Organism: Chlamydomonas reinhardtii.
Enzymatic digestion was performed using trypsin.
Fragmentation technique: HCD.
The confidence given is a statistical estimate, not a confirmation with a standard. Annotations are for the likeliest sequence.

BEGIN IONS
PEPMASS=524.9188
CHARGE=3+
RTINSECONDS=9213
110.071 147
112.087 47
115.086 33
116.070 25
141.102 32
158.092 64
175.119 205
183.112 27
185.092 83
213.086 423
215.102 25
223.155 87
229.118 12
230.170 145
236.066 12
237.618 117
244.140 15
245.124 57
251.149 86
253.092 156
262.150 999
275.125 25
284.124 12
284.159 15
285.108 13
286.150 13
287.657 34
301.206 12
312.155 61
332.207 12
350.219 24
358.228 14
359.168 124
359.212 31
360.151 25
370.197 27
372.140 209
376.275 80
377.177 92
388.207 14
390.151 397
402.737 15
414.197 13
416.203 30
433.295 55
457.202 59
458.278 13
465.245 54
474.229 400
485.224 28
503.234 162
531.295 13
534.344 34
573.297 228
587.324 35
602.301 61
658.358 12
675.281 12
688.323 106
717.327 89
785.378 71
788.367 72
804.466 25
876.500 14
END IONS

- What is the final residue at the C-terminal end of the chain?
  Arginine (R).

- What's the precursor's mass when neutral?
  That works out to 1571.735 Da: (m/z − 1.00728) × 3.

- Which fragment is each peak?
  {"imm(H)": 110.071, "imm(R-NH3)": 112.087, "y(1)-NH3": 158.092, "y(1)": 175.119, "internal-PD-CO": 185.092, "internal-PD": 213.086, "internal-VD": 215.102, "internal-HI-CO": 223.155, "y(4)(2+)": 237.618, "y(2)-H2O": 244.140, "y(2)-NH3": 245.124, "internal-HI": 251.149, "b(2)": 253.092, "y(2)": 262.150, "internal-HH": 275.125, "internal-DAP": 284.124, "internal-PDV": 312.155, "internal-HIV": 350.219, "b(6)(2+)": 359.168, "y(3)-NH3": 360.151, "b(3)-H2O": 372.140, "y(3)": 377.177, "internal-HHI": 388.207, "b(3)": 390.151, "y(4)-NH3": 457.202, "internal-HIVD": 465.245, "y(4)": 474.229, "b(4)-H2O": 485.224, "b(4)": 503.234, "y(5)": 573.297, "b(5)": 602.301, "y(6)": 688.323, "b(6)": 717.327, "y(7)": 785.378, "b(7)": 788.367}

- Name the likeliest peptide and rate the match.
  DHHIVDAPDVPDSR
Chance of being right: 99%
Close rivals: none in contention

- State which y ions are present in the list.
  y1, y2, y3, y4, y5, y6 and y7.